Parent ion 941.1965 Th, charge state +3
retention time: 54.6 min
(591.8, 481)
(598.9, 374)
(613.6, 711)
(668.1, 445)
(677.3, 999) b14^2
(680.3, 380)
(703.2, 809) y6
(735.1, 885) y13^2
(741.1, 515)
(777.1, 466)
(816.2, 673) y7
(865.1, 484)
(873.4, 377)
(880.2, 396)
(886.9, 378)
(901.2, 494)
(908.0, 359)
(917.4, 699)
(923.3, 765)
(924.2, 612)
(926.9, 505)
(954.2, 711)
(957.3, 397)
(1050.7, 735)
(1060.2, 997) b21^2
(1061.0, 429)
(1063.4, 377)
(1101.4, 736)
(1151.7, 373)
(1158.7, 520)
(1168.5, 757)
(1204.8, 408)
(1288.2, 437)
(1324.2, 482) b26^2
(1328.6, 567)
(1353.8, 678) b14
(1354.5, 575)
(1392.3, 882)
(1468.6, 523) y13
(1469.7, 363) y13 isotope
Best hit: LTGANAAKALETLVPVDIIDLPVGM(ox)QR
Certainty: about even, 60%
Not ruled out: n/a
Observed mass: 2820.568 Da

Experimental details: Protease for the digest: trypsin. How were the spectra acquired? On LTQ Orbitrap, using CID. The fragment scans are low resolution (about ±0.5 m/z).